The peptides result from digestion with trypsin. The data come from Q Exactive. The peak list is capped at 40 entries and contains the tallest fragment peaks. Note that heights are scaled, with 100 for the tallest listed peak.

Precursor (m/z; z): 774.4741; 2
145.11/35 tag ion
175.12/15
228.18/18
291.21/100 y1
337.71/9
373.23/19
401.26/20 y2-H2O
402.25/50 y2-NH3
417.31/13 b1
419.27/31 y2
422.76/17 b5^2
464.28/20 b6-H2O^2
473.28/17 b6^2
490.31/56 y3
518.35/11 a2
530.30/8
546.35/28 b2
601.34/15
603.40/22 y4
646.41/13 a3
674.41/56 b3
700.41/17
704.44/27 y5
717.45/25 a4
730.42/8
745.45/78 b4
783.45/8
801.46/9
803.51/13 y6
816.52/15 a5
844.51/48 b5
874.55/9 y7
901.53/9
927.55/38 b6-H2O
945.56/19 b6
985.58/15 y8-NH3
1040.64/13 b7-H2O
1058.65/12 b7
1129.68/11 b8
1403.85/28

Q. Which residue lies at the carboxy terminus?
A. Residue: lysine (K).

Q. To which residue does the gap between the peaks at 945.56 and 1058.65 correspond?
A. The peaks are 113.09 apart, matching leucine or isoleucine (L/I) with residue mass 113.08.

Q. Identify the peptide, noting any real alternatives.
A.
- [+144.1021]-K[+144.1021]EQAVTLAQK[+144.1021] (confidence 0.99)

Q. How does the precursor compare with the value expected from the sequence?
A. The calculated value is m/z 774.4777, and the resulting error is -4.6 ppm.

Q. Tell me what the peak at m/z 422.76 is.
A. mz=422.76; ion=b5^2; description=the first 5 residues (KEQAV), charge 2+

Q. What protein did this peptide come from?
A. Succinate--CoA ligase [ADP-forming] subunit beta, mitochondrial (Sucla2, Q9Z2I9), residues 216 to 225.